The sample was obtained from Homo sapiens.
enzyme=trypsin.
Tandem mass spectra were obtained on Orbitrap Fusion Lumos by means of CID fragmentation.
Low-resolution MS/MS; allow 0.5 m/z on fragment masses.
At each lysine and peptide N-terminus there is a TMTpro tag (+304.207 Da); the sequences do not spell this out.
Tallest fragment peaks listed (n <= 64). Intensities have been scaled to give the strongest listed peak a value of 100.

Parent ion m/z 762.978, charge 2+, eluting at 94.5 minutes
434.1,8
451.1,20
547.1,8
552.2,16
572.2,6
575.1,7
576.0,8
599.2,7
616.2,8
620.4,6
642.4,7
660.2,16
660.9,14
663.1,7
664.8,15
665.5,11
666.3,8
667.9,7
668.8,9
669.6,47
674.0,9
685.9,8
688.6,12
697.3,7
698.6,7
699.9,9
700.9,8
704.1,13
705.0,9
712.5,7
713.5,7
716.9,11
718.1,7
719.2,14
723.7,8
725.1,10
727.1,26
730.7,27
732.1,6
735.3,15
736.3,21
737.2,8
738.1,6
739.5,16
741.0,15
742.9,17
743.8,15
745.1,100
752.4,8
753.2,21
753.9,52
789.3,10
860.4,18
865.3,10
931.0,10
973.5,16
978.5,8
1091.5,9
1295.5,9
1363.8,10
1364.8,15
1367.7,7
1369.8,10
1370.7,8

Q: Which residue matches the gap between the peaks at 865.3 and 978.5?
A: The distance between the peaks is 113.2, which fits the residue mass of leucine or isoleucine (L/I), 113.1.

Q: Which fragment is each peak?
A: 451.1 [y1 +K] | 552.2 [y2 +T] | 665.5 [y3 +L] | 736.3 [y4 +A] | 865.3 [y5 +E] | 978.5 [y6 +L] | 1091.5 [y7 +L] | 434.1 [b1 +E] | 547.1 [b2 +L] | 660.2 [b3 +L] | 789.3 [b4 +E] | 860.4 [b5 +A] | 973.5 [b6 +L] | 642.4 [b3-H2O] | 753.9 [p-H2O(2+)] | 737.2 [y4+i]

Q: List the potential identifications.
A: ELLEALTK
Confidence in the match: confident

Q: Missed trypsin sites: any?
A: The peptide contains none.